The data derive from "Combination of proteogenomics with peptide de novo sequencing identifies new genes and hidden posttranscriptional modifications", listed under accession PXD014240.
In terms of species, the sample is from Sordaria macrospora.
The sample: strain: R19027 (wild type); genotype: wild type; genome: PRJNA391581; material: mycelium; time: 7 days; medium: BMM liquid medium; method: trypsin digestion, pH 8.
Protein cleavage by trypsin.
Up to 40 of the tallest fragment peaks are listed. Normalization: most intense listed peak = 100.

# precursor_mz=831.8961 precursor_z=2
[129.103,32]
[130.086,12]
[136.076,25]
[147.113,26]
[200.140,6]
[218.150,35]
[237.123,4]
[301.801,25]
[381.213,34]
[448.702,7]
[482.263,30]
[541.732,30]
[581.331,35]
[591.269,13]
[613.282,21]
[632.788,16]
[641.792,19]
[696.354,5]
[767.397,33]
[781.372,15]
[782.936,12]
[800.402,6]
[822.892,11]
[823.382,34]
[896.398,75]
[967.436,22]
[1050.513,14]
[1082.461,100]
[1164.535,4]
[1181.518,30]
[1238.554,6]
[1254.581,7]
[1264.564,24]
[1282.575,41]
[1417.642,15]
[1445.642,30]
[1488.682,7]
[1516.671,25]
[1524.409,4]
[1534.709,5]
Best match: NNNRNPADADVTYAK
Probability: 99%
Modified residues: none | Molecular formula: C68H107N23O26 | Calculated mass: 1661.7758 Da | Precursor error: +1.1 ppm | Explained intensity: 93% | Organism: Sordaria macrospora | Neutral mass: 1661.778 Da | Residues the ladder does not order: N1-N5, P6-A7
Interpreted peaks: 129.10 -> y1-H2O, 130.09 -> y1-NH3, 136.08 -> Imm-Y, 147.11 -> y1, 200.14 -> y2-H2O, 218.15 -> y2, 381.21 -> y3, 448.70 -> b8++, 482.26 -> y4, 541.73 -> b10++, 581.33 -> y5, 591.27 -> b11++, 613.28 -> b5, 632.79 -> b12-H2O++, 641.79 -> b12++, 696.35 -> y6, 767.40 -> y7, 781.37 -> b7, 822.89 -> p-H2O++, 823.38 -> p-NH3++, 896.40 -> b8, 967.44 -> b9, 1050.51 -> y10, 1082.46 -> b10, 1181.52 -> b11, 1254.58 -> a12, 1264.56 -> b12-H2O, 1282.58 -> b12, 1417.64 -> a13, 1445.64 -> b13, 1488.68 -> a14, 1516.67 -> b14